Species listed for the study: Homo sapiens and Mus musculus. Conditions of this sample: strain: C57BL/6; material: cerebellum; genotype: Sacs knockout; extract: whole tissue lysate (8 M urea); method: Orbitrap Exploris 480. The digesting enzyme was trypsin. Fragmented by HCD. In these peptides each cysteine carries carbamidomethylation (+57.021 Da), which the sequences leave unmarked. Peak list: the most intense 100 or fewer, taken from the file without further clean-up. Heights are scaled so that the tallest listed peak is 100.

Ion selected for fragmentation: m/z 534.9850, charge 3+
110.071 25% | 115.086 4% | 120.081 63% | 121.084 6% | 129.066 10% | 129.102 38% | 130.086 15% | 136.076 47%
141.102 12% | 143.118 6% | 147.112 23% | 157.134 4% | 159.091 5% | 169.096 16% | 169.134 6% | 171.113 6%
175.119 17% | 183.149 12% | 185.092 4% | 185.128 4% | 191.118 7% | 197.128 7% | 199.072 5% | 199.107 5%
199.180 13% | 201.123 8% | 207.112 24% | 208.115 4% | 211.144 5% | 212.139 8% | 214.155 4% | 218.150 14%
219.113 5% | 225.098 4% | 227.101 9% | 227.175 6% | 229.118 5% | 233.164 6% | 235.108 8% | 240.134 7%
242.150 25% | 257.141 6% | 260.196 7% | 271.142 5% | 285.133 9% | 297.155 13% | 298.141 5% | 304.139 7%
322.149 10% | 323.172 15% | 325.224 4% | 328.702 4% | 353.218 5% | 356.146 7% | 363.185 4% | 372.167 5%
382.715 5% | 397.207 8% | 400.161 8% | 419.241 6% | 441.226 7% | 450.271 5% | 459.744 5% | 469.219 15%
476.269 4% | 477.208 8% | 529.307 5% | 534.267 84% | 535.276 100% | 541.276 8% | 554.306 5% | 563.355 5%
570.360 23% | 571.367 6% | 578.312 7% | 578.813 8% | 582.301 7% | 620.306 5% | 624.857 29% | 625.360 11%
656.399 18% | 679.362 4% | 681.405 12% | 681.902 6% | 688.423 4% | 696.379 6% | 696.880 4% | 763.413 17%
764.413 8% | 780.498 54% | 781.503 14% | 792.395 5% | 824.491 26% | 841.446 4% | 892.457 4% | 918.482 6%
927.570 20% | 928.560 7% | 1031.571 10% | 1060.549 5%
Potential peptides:
#1 AGILPSHFPLPAAIAK - 0.99
Modifications: none | Elemental formula: C77H123N19O18 | Error: +2.4 ppm | Intensity explained: 39% | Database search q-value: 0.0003 | Protein's organism: Mus musculus | Neutral mass: 1601.933 Da
Peaks accounted for:
| m/z | ion |
|---|---|
| 120.081 | imm. F |
| 780.498 | y8 |
| 129.102 | y1-H2O |
| 624.857 | y12++ |
| 110.071 | imm. H |
| 242.150 | b3 |
| 570.360 | y6 |
| 147.112 | y1 |
| 927.570 | y9 |
| 130.086 | y1-NH3 |
| 469.219 | int(PSHF) |
| 781.503 | y8 13C |
| 218.150 | y2 |
| 681.405 | y13++ |
| 625.360 | y12++ 13C |
| 129.066 | b2 |
| 322.149 | int(PSH) |
| 201.123 | y2-NH3 |
| 304.139 | int(PSH-H2O) |
| 240.134 | int(PAA) |
| 681.902 | y13++ 13C |
| 121.084 | imm. F 13C |
| 571.367 | y6 13C |
| 353.218 | int(LPAA) |
| 529.307 | precursor-NH3+++ |
| 450.271 | int(PLPAA) |
| 372.167 | int(SHF) |
| 563.355 | int(PLPAAI) |
| 214.155 | a3 |